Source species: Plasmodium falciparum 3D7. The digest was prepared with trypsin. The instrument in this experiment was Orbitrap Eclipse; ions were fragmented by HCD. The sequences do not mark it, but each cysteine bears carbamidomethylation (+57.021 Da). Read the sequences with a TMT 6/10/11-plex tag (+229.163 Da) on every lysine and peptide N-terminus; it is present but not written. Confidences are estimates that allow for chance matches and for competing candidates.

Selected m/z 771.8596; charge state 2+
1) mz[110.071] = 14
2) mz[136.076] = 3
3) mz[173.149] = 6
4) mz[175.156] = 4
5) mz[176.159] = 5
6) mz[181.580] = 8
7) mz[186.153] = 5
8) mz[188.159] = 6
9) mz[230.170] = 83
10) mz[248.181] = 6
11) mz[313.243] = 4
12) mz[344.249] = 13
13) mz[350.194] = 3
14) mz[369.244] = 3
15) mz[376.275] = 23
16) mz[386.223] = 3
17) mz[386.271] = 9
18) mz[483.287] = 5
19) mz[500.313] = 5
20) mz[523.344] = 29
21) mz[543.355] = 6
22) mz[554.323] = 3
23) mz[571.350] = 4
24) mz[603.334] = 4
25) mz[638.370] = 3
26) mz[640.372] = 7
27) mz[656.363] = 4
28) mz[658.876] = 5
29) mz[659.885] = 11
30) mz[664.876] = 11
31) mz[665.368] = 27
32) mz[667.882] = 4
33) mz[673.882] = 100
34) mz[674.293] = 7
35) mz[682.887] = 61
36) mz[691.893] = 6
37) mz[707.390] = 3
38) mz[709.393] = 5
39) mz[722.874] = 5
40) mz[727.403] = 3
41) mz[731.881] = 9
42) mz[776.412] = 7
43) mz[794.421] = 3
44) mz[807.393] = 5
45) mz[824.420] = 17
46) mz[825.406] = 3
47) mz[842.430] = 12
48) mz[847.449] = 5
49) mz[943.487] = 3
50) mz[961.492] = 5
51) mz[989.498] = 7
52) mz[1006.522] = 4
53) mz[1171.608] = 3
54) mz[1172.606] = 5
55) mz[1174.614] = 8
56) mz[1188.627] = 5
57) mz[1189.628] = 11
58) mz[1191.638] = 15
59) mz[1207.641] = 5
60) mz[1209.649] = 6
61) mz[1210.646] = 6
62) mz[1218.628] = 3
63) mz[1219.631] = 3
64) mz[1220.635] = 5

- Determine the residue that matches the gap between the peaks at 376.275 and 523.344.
  The gap comes to 147.069. The residue that fits is phenylalanine (F), residue mass 147.068.

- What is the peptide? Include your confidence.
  {"RNAS(ph)S(ph)DFK": 0.99}

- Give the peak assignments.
  376.275 [y1], 523.344 [y2], 638.370 [y3], 386.271 [b1], 500.313 [b2], 571.350 [b3], 707.390 [y4-H3PO4], 483.287 [b2-NH3], 554.323 [b3-NH3], 640.372 [b4-H3PO4], 543.355 [a3], 722.874 [prec-H3PO4^2+], 230.170 [whole tag]